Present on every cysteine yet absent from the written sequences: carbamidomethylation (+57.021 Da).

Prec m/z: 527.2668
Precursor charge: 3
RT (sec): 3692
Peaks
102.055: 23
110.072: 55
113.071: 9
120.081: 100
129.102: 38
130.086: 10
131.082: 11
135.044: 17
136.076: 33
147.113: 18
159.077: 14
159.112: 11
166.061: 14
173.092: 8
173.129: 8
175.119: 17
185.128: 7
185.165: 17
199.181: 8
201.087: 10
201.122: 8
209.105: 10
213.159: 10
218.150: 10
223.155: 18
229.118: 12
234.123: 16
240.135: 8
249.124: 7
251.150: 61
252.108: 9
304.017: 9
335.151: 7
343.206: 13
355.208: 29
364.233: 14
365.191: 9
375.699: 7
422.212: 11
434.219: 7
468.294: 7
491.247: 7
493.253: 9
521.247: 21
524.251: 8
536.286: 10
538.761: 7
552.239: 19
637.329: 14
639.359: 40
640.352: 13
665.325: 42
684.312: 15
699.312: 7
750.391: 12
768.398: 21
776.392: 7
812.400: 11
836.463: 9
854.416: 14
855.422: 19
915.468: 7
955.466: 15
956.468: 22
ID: LHIDGEFEGNIHAK
Probability correct: 99%
Modifications: none | Calculated monoisotopic mass: 1578.7791 Da | Error: -0.3 ppm | Share of listed intensity explained: 57% | Bonds covered: 11 of 13 | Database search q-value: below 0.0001 | Source protein: Polymer-forming cytoskeletal family protein (HCBAA847_1383, A0AAI8MN37) | Protein's organism: Helicobacter cinaedi | Measured neutral mass: 1578.779 Da
Peak annotations: 102.06 immonium E | 110.07 immonium H | 120.08 immonium F | 129.10 y1-H2O | 130.09 y1-NH3 | 147.11 y1 | 201.12 y2-NH3 | 209.11 int. HA | 218.15 y2 | 223.16 a2 | 229.12 int. ID | 240.14 b4++ | 251.15 b2 | 355.21 y3 | 364.23 b3 | 365.19 int. NIH | 375.70 y7-H2O++ | 422.21 int. GNIH | 468.29 y4 | 536.29 b5 | 637.33 a6 | 639.36 y6 | 665.33 b6 | 750.39 y7-H2O | 768.40 y7 | 812.40 b7 | 915.47 y8

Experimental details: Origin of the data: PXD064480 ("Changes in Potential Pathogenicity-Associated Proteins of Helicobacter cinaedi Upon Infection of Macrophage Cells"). The biological material was derived from Helicobacter cinaedi CCUG 18818 = ATCC BAA-847. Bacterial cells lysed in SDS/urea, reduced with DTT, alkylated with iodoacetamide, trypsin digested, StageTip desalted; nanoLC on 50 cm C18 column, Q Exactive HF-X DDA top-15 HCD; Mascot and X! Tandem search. The sample: strain: ATCC BAA-847. Peptides were generated by digestion with trypsin.